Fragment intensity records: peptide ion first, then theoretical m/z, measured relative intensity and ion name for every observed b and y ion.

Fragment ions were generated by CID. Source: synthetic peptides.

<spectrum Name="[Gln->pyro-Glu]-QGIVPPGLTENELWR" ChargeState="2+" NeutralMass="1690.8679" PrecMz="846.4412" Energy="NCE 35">
<mz>656.3383 705.8724 947.4581 1311.6692</mz>
<rel>10000 200 200 500</rel>
<label>"y11^2+" "y12^2+" "y7" "y11"</label>
</spectrum>

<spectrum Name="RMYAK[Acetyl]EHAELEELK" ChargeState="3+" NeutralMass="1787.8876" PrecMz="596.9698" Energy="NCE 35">
<mz>260.1969 389.2395 411.2024 451.2122 479.7318 484.7560 515.2504 518.2820 522.2493 549.2773 579.7717 631.3661 634.3301 636.3137 669.8486 692.3549 700.8350 751.3803 760.4087 765.3563 816.9005 821.3975 831.4458 958.4564 968.5048 1029.4934 1158.5360</mz>
<rel>1700 400 600 100 2400 700 800 400 1100 100 3601 500 200 1899 100 800 4199 1000 700 10000 200 3301 2300 300 200 200 100</rel>
<label>"y2" "y3" "b6^2+" "b3" "b7^2+" "y8^2+" "b8^2+" "y4" "b4" "y9^2+" "b9^2+" "y5" "y10^2+" "b10^2+" "y11^2+" "b5" "b11^2+" "y12^2+" "y6" "b12^2+" "y13^2+" "b6" "y7" "b7" "y8" "b8" "b9"</label>
</spectrum>

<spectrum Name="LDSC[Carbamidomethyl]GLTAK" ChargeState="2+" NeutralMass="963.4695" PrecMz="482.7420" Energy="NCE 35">
<mz>147.1128 216.6445 218.1499 229.1183 245.1552 316.1503 319.1976 368.6866 426.2000 432.2816 476.1810 489.3031 646.2865 649.3338 736.3658 747.3342 818.3713 851.3928</mz>
<rel>200 200 400 3799 300 500 1300 1400 500 900 800 1400 600 1200 10000 200 300 1801</rel>
<label>"y1" "y4^2+" "y2" "b2" "y5^2+" "b3" "y3" "y7^2+" "y8^2+" "y4" "b4" "y5" "b6" "y6" "y7" "b7" "b8" "y8"</label>
</spectrum>

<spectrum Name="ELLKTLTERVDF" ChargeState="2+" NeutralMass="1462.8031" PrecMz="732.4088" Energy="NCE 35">
<mz>243.1339 281.1132 356.2180 484.3130 536.2827 542.8217 554.8035 585.3607 592.3559 611.3455 649.8694 665.3253 667.8876 698.4447 766.3730 799.4924 879.4570 928.5350 980.5048 1084.6361 1108.5997 1221.6837</mz>
<rel>600 100 300 300 900 600 2100 1000 1200 1899 10000 1000 900 500 2300 100 3101 300 7002 100 1200 300</rel>
<label>"b2" "y2" "b3" "b4" "y4" "b9^2+" "y9^2+" "b5" "b10^2+" "y10^2+" "b11^2+" "y5" "y11^2+" "b6" "y6" "b7" "y7" "b8" "y8" "b9" "y9" "y10"</label>
</spectrum>

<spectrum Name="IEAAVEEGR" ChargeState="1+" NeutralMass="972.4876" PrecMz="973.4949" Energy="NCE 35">
<mz>314.1711 361.1830 385.2082 484.2766 490.2256 589.2940 613.3192 660.3311 731.3682 742.3618 799.3832 860.4108</mz>
<rel>100 1200 200 200 200 300 200 400 10000 200 100 200</rel>
<label>"b3" "y3" "b4" "b5" "y4" "y5" "b6" "y6" "y7" "b7" "b8" "y8"</label>
</spectrum>

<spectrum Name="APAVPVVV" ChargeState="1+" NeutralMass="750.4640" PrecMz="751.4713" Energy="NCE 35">
<mz>217.1547 240.1343 339.2027 413.2758 436.2554 512.3442 535.3239 583.3813 634.3923 680.4341</mz>
<rel>200 200 1500 10000 300 700 3000 100 6699 300</rel>
<label>"y2" "b3" "b4" "y4" "b5" "y5" "b6" "y6" "b7" "y7"</label>
</spectrum>

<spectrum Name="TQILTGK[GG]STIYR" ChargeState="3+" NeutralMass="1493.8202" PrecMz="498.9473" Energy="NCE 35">
<mz>175.1190 230.1135 276.6606 338.1823 343.1976 428.7480 441.2456 451.2664 456.2816 469.7563 472.2640 520.2802 522.7878 552.3140 557.3293 576.8222 579.3299 614.3508 633.3643 639.3461 697.3936 1039.5531</mz>
<rel>200 3201 100 1200 1300 600 800 1200 700 1400 200 2200 200 1200 700 3201 300 100 10000 2200 200 100</rel>
<label>"y1" "b2" "y4^2+" "y2" "b3" "b7^2+" "y6^2+" "y3" "b4" "y7^2+" "b8^2+" "y8^2+" "b9^2+" "y4" "b5" "y9^2+" "b10^2+" "b6" "y10^2+" "y5" "y11^2+" "y8"</label>
</spectrum>

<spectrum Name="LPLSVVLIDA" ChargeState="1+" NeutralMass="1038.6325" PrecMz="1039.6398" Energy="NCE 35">
<mz>411.2602 510.3286 530.3184 609.3970 716.4189 722.4811 829.5029 835.5651 926.5557 950.5921</mz>
<rel>200 500 200 4199 100 7402 200 6802 300 10000</rel>
<label>"b4" "b5" "y5" "b6" "y7" "b7" "y8" "b8" "y9" "b9"</label>
</spectrum>

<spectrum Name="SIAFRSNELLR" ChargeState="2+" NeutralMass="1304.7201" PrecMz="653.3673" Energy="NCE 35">
<mz>201.1234 272.1605 288.2030 366.2060 401.2871 444.2565 453.2274 509.7694 517.7907 530.3297 553.3093 566.3115 575.3300 609.8513 644.3726 662.3621 731.4046 776.4050 887.5057 905.4476 1018.5316 1034.5741 1105.6113 1131.6157</mz>
<rel>519 1039 649 519 6104 779 130 1428 1039 649 1428 130 2208 519 8052 260 5195 909 519 10000 5845 130 260 8184</rel>
<label>"b2" "b3" "y2" "y6^2+" "y3" "y7^2+" "b8^2+" "b9^2+" "y8^2+" "y4" "y9^2+" "b10^2+" "b5" "y10^2+" "y5" "b6" "y6" "b7" "y7" "b8" "b9" "y8" "y9" "b10"</label>
</spectrum>

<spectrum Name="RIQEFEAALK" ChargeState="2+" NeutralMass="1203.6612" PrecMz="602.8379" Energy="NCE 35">
<mz>260.1969 270.1924 331.2340 398.2510 402.2711 437.7245 473.2431 527.2936 529.7851 531.3137 674.3621 678.3821 803.4046 807.4247 874.4418 935.4833 945.4789 1048.5674 1058.5629</mz>
<rel>1801 100 600 400 3701 1600 900 1700 200 300 800 1200 5498 200 3401 200 10000 400 8599</rel>
<label>"y2" "b2" "y3" "b3" "y4" "b7^2+" "b8^2+" "b4" "b9^2+" "y5" "b5" "y6" "b6" "y7" "b7" "y8" "b8" "y9" "b9"</label>
</spectrum>

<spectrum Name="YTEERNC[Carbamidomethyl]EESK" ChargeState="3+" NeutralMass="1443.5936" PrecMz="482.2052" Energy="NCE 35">
<mz>234.1448 265.1183 363.1874 394.1609 397.1774 461.7060 477.1927 492.2300 526.2273 541.7140 590.7486 606.2353 641.2724 652.2607 766.3036</mz>
<rel>900 1100 200 300 100 1500 200 200 1801 300 10000 1400 7798 200 200</rel>
<label>"y2" "b2" "y3" "b3" "b6^2+" "y7^2+" "b7^2+" "y4" "y8^2+" "b8^2+" "y9^2+" "b9^2+" "y10^2+" "y5" "y6"</label>
</spectrum>

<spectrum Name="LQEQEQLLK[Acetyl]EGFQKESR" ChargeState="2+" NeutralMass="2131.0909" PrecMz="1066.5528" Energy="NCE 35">
<mz>371.1925 391.1936 499.2511 519.2885 575.7962 576.8166 628.2937 632.3383 647.3471 752.9095 756.3522 794.4155 807.4121 817.4308 851.4370 869.4363 871.4596 881.4601 935.9809 945.9814 979.4969 980.4796 982.5204 1010.0107 1150.5851 1152.6259 1263.6692 1281.6685 1338.6899 1376.7533 1485.7584 1504.8118 1613.8170 1633.8544 1741.9120 1761.9130 1870.9545 1890.9556 1957.9866</mz>
<rel>300 700 300 1200 100 100 600 100 1000 500 600 1700 100 600 10000 1200 200 1899 100 3501 200 8799 1400 700 10000 1500 7100 1300 400 4099 400 2700 300 1400 200 300 1200 500 300</rel>
<label>"b3" "y3" "b4" "y4" "y9^2+" "b9^2+" "b5" "y10^2+" "y5" "y12^2+" "b6" "y6" "b13^2+" "y13^2+" "y7" "b7" "b14^2+" "y14^2+" "b15^2+" "y15^2+" "b16^2+" "y8" "b8" "y16^2+" "y9" "b9" "y10" "b10" "b11" "y11" "b12" "y12" "b13" "y13" "b14" "y14" "b15" "y15" "b16"</label>
</spectrum>

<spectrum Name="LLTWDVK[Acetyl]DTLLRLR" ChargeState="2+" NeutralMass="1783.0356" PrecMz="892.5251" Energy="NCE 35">
<mz>288.2030 328.2231 443.7771 444.3041 514.3024 528.8298 557.3882 578.3641 629.3293 635.8775 670.4722 728.3978 748.9272 771.5200 779.4410 835.9830 898.5033 1013.5302 1056.6523 1114.5779 1155.7208 1270.7478 1496.8472 1609.9312</mz>
<rel>500 300 100 400 100 400 300 10000 300 800 300 800 200 8999 1000 500 200 1700 200 200 500 300 600 900</rel>
<label>"y2" "b3" "y7^2+" "y3" "b4" "y8^2+" "y4" "y9^2+" "b5" "y10^2+" "y5" "b6" "b12^2+" "y6" "y12^2+" "y13^2+" "b7" "b8" "y8" "b9" "y9" "y10" "b12" "b13"</label>
</spectrum>

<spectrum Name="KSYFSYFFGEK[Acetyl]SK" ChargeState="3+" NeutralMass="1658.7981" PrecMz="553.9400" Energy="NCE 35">
<mz>234.1448 267.1501 295.6609 369.1951 379.1976 388.6843 404.2504 442.7292 462.2185 524.2609 526.2660 533.2930 535.7527 564.2635 567.7769 590.3144 613.2980 628.7848 713.8375 737.3828 757.3535 766.3588 776.3614 884.4512 923.4298 1070.4982</mz>
<rel>400 100 900 5601 400 200 900 3101 2500 400 1200 1400 7300 200 200 10000 500 700 1400 5698 1300 200 4800 900 5400 600</rel>
<label>"y2" "y4^2+" "y5^2+" "y6^2+" "b3" "b6^2+" "y3" "y7^2+" "b7^2+" "y8^2+" "b4" "y4" "b8^2+" "b9^2+" "y9^2+" "y5" "b5" "b10^2+" "b11^2+" "y6" "b12^2+" "y12^2+" "b6" "y7" "b7" "b8"</label>
</spectrum>